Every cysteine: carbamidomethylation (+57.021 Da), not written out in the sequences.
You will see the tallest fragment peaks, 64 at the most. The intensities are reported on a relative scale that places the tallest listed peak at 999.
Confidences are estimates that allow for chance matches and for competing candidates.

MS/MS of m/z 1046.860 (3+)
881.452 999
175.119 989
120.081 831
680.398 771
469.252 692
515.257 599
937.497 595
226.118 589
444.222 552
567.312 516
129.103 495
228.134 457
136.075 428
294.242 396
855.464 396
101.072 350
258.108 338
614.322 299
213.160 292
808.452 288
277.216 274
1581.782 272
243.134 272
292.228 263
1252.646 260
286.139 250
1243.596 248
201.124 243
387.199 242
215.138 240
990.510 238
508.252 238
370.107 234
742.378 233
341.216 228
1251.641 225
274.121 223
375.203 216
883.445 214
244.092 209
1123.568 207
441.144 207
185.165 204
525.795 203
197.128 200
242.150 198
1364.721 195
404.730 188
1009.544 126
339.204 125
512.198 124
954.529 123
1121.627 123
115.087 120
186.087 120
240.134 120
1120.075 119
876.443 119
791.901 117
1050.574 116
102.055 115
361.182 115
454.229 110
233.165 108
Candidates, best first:
* [Carbamyl]-M[Oxidation]ALDALLQEIALSEPQLCEVLQVAGPDR, strong, 90%
PTMs: carbamylation on the N-terminus and oxidation on M1
Elemental formula: C134H224N36O46S2
Theoretical neutral mass: 3137.5737 Da
From protein: Zinc finger CCCH-type antiviral protein 1 (ZC3HAV1, Q7Z2W4)
Location: 21-48
Organism: Homo sapiens
Precursor neutral mass: 3137.558 Da
Labelled peaks: Q immonium 101.072, E immonium 102.055, y1 175.119, int AGP 226.118, int VAG 228.134, int PQL 339.204, int VLQ 341.216, y3 387.199, y4 444.222, y9-NH3 2+ 469.252, y5 515.257, y6 614.322, y7 742.378, y8 855.464, y9-NH3 937.497, y9 954.529, y11 1243.596, y14 1581.782

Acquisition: Sample: Homo sapiens. Protein cleavage by trypsin. These are HCD spectra.